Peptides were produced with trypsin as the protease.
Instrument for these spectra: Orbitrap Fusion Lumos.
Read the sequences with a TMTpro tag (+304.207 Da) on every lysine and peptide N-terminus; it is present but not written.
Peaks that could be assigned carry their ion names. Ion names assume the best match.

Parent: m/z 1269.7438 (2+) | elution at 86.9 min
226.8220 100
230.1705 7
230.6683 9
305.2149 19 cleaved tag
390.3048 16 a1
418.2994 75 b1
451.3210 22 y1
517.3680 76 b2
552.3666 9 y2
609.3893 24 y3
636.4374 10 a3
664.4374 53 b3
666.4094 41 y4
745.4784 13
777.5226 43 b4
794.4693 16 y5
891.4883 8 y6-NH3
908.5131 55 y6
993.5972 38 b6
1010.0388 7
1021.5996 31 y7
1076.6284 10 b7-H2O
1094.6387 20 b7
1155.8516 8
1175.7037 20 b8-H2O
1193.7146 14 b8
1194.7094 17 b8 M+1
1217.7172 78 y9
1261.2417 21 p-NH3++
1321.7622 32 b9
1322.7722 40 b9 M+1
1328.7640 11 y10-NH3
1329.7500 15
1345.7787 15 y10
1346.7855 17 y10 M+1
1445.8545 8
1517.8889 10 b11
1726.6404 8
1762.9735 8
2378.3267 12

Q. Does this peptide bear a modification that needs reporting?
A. None.

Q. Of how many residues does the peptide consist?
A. Residue count: 18.

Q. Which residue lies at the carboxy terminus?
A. K, that is, lysine.

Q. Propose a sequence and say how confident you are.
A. LVFITDTVQPVINQGGTK - 99%